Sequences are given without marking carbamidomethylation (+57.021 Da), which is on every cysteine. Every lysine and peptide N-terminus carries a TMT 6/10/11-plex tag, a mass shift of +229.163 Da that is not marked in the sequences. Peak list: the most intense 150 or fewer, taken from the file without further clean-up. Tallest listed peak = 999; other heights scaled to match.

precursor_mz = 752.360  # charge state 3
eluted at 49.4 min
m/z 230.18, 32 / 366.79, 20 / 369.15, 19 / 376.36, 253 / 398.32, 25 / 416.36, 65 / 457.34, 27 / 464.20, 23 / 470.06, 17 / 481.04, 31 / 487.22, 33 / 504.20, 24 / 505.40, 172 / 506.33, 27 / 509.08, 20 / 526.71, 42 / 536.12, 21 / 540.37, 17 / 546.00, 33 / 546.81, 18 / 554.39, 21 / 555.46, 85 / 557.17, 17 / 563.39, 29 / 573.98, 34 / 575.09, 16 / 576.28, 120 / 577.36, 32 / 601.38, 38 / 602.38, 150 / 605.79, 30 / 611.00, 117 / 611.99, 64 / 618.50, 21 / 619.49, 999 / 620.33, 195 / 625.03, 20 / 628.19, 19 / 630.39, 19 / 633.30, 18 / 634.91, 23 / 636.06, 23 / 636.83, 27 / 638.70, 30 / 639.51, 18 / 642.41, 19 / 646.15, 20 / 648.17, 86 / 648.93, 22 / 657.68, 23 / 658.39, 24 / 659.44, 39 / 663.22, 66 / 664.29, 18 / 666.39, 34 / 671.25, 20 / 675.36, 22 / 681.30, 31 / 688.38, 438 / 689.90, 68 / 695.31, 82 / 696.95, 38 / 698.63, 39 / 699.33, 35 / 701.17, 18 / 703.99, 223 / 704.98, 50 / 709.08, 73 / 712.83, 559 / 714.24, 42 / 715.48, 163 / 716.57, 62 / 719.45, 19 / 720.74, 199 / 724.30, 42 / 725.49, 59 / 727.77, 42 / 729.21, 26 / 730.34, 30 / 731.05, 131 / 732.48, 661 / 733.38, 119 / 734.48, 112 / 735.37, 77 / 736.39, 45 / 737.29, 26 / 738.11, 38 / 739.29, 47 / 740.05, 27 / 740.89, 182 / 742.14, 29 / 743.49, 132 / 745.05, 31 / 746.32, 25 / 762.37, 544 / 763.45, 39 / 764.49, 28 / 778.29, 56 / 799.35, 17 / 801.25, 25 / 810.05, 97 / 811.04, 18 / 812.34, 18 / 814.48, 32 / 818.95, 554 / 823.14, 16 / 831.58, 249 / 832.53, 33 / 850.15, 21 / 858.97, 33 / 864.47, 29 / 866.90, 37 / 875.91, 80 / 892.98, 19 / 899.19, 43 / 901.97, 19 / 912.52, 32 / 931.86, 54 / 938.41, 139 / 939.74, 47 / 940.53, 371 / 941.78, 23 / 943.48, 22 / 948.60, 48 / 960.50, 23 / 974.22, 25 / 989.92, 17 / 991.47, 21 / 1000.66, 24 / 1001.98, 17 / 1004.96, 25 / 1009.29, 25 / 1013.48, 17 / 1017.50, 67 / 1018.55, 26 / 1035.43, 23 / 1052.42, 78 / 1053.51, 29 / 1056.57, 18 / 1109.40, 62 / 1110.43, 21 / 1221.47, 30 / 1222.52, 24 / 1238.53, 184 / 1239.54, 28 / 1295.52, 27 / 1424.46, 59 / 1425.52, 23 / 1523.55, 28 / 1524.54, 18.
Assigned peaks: 619.49 is y3, 732.48 is y4, 712.83 is b11^2, 818.95 is b13^2, 762.37 is b12^2, 940.53 is b15^2, 376.36 is y1, 831.58 is y5, 703.99 is b11-18^2, 620.33 is y3 iso1, 1238.53 is b9, 505.40 is y2, 715.48 is y4-17, 602.38 is y9^2 or y3-17, 938.41 is b6, 576.28 is b3, 733.38 is y4 iso1, 611.00 is b9-18^2, 810.05 is b13-18^2, 648.17 is b10^2, 555.46 is b8^2, 1052.42 is b7, 416.36 is b2, 716.57 is y4-17 iso1, 659.44 is y10^2, 601.38 is y3-18, 573.98 is y8^2, 832.53 is y5 iso1, 577.36 is b3 iso1, 1053.51 is b7 iso1, 1239.54 is b9 iso1, 1295.52 is b10, 506.33 is y2 iso1, 398.32 is b2-18, 1035.43 is b7-17
Best candidate: SVCSDCNGEGEVINEK
Confidence in the match: confident
Theoretical neutral mass: 2254.0611 Da
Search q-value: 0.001
Source protein: DnaJ homolog subfamily A member 2 (DNAJA2, O60884)
Residues: 184-199
Precursor neutral mass: 2254.058 Da
Peptide ends: one end was not made by the enzyme
Order not shown by the fragments: S1-V2, S4-C6

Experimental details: The sample originates from Homo sapiens. Sample conditions: fraction: 5. The proteins were cleaved with trypsin. Spectra were recorded on Orbitrap Fusion Lumos using CID fragmentation. Low-resolution MS/MS; allow 0.5 m/z on fragment masses.